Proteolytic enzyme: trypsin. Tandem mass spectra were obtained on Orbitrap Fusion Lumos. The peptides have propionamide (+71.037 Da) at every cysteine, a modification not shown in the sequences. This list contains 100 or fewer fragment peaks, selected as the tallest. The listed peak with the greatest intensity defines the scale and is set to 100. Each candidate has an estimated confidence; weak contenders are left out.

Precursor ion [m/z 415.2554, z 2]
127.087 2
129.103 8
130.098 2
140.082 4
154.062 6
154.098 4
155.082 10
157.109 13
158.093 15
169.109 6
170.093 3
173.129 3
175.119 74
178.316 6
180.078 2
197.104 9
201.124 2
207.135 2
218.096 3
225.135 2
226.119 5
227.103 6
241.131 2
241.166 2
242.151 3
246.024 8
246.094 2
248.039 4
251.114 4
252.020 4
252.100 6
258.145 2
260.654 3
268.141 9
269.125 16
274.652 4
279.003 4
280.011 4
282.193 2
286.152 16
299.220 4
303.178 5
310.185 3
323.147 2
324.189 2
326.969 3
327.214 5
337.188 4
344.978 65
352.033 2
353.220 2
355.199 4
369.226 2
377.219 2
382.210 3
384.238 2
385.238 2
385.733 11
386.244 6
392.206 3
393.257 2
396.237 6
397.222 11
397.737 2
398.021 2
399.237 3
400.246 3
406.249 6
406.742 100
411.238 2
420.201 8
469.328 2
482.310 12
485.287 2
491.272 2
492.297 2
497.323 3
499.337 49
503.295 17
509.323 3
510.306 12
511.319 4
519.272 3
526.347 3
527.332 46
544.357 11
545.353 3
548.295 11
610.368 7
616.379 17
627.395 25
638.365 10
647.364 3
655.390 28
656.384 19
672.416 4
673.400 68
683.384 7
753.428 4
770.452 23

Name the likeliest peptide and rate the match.
RGLSIQR
Estimated confidence: 0.99

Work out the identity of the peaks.
406.74 precursor-NH3++; 175.12 y1; 673.40 y6; 499.34 a5; 527.33 b5; 655.39 b6; 627.40 a6; 503.30 y4; 616.38 y5; 286.15 y2-NH3; 158.09 y1-NH3; 157.11 y1-H2O; 510.31 b5-NH3; 397.22 b4-NH3; 638.37 b6-NH3; 197.10 b2-NH3; 396.24 b4-H2O; 406.25 precursor-H2O++; 303.18 y2; 327.21 b3; 299.22 a3; 173.13 LS-CO internal; 310.19 b3-NH3; 509.32 b5-H2O; 399.24 y3-NH3; 242.15 IQ internal; 258.15 GLS internal; 201.12 LS internal; 485.29 y4-H2O

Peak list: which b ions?
b3, b5 and b6.

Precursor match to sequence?
Since the calculated m/z is 415.2538, the error works out to +3.9 ppm.

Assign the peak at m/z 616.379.
At m/z 616.379: y5, corresponding to the last 5 residues (LSIQR), charge 1+.